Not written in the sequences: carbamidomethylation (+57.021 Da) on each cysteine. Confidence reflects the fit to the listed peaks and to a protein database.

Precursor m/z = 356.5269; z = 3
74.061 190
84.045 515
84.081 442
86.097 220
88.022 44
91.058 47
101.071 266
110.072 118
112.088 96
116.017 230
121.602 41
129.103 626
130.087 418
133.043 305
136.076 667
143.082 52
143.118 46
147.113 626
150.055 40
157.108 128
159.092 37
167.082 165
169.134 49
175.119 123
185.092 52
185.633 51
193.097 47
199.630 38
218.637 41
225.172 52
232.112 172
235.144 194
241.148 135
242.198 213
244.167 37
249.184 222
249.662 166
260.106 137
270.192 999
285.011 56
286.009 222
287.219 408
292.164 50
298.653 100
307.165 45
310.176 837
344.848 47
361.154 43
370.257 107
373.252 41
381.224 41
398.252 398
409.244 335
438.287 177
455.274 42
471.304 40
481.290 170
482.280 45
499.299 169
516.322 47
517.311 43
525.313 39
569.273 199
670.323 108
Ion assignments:
mz,ion
74.061,y1(2+)
84.045,Q-NH3 immonium
84.081,K-NH3 immonium
86.097,L/I immonium
101.071,Q immonium
112.088,R-NH3 immonium
129.103,y1-H2O
130.087,y1-NH3
133.043,C(cam) immonium
136.076,Y immonium
147.113,y1
199.630,b3(2+)
232.112,int. CV-CO
241.148,b4-H2O(2+)
242.198,a2
260.106,int. CV
270.192,b2
292.164,y2-H2O
310.176,y2
361.154,int. TCV
370.257,a3
381.224,b3-NH3
398.252,b3
409.244,y3
471.304,a4
481.290,b4-H2O
499.299,b4
569.273,y4
670.323,y5
Proposed peptide: RLQTCVYK
Probability: 0.99
Mods: only the fixed ones; Chemical formula: C46H78N14O13S; Bonds covered: 6 of 7; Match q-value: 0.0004; Species: Verticillium dahliae

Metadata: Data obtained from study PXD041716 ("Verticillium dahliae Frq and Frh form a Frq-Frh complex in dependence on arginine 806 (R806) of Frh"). The sample derives from Verticillium dahliae JR2. Sample details: strain: JR2; material: mycelium; medium: simulated xylem medium; time: 2 days; extract: GFP pull-down eluate. Digestion protease: trypsin. Instrument = Q Exactive HF. Fragment m/z values are singly charged equivalents where a charge could be assigned, and as recorded otherwise.